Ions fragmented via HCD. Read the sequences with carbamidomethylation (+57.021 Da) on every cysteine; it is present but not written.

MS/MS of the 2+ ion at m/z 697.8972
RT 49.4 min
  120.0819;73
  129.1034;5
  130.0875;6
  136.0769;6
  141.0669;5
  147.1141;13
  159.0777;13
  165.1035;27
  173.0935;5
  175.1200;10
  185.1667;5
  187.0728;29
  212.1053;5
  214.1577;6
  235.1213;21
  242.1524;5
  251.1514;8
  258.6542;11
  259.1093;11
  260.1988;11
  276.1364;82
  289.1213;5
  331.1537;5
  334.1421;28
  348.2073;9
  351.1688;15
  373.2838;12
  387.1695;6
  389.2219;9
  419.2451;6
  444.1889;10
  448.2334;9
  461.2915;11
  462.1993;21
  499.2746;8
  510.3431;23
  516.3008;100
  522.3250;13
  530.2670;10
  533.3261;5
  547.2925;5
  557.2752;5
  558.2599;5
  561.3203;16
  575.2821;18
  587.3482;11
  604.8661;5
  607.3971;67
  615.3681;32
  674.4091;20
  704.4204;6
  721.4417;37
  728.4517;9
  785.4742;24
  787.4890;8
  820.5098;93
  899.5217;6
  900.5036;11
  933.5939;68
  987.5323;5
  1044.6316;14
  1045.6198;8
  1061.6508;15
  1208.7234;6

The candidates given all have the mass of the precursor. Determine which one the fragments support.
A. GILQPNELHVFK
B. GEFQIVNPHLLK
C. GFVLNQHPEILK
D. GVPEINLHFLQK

Final answer: B, GEFQIVNPHLLK. In terms of matched b and y ions, the counts are 1 for A, 15 for B, 3 for C and 3 for D.

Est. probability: 99%
Fragment assignments: y1 147.1141, y2 260.1988, y3 373.2838, y4 510.3431, y5 607.3971, y6 721.4417, y7 820.5098, y8 933.5939, y9 1061.6508, y10 1208.7234, y10(2+) 604.8661, b2 187.0728, b3 334.1421, b4 462.1993, b5 575.2821, y1-18 129.1034, y1-17 130.0875, y6-17 704.4204, y9-17 1044.6316, b4-18 444.1889, b5-18 557.2752, b5-17 558.2599, a2 159.0777, a5 547.2925, internal-NP 212.1053, internal-QI-28 214.1577, internal-PH 235.1213, internal-QI 242.1524, internal-HL 251.1514, internal-FQ 276.1364, internal-PHL 348.2073, internal-FQI 389.2219, internal-VNPH 448.2334, internal-PHLL 461.2915, immonium F 120.0819